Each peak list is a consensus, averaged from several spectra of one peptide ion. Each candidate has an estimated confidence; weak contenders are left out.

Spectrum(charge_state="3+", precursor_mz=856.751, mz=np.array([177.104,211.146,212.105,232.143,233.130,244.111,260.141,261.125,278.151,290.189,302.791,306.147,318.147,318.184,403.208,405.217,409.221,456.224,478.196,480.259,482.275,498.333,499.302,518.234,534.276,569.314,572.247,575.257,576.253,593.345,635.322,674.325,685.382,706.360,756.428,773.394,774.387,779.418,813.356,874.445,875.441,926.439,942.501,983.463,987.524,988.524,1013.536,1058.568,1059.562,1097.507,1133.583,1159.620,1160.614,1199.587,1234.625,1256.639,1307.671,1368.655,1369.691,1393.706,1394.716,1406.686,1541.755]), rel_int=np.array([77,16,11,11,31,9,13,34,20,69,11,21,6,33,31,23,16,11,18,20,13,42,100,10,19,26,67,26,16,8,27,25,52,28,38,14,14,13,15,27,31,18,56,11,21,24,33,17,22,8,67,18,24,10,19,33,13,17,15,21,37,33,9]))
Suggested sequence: RDNADPSGLGN[+0.9840]TLGWAWAWPLNR
Confidence in the match: very high
Also possible: -
Modifications: deamidation on N11; Formula: C115H166N34O34; Matched intensity: 27%; Bond coverage: 10 of 22; Protein: Formate dehydrogenase-O major subunit (fdoG, P32176); Protein positions: 754-776; Organism: Escherichia coli
Fragment assignments: 499.302 y(4), 572.247 b(5), 942.501 y(7), 685.382 y(5), 756.428 y(6), 1256.639 y(10), 1013.536 y(8), 926.439 b(9), 813.356 b(8), 482.275 y(4)-17, 983.463 b(10)

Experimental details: The biological source of the sample is Escherichia coli. The fragments were produced by HCD.